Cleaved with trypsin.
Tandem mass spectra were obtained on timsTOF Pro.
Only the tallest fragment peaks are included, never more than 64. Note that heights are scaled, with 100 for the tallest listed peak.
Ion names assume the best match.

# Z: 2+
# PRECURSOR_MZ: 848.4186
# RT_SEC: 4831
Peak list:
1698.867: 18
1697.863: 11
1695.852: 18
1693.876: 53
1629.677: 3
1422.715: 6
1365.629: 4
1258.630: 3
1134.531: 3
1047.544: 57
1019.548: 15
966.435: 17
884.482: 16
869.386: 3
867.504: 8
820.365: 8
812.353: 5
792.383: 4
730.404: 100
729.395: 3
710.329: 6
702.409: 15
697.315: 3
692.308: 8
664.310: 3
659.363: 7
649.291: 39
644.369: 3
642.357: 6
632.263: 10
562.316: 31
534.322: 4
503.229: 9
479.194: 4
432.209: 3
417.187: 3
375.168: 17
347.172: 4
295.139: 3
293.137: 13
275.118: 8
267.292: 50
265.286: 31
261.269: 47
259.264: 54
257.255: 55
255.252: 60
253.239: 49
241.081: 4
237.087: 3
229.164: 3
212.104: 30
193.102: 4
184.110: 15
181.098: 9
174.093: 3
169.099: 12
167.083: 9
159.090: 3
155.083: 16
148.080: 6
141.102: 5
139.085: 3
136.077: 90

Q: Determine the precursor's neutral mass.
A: 1694.823 Da, from (m/z − 1.00728) × 2.

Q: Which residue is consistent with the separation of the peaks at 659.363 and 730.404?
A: The gap equals 71.041 and corresponds to alanine (A), which has a residue mass of 71.037.

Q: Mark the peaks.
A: y5 at 649.291; y6 at 812.353; y7 at 869.386; y8 at 966.435; y10 at 1134.531; b3 at 562.316; b4 at 659.363; b5 at 730.404; b7 at 884.482; b8 at 1047.544; b10 at 1258.630; y5-NH3 at 632.263; a3 at 534.322; a5 at 702.409; a8 at 1019.548; int. YPN at 375.168; int. PNYQ at 503.229; int. PGYPNY at 692.308; imm. Y at 136.077

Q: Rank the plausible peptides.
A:
- [TMTpro]-EGAPAPGYPNYQQ (almost certain, 99%)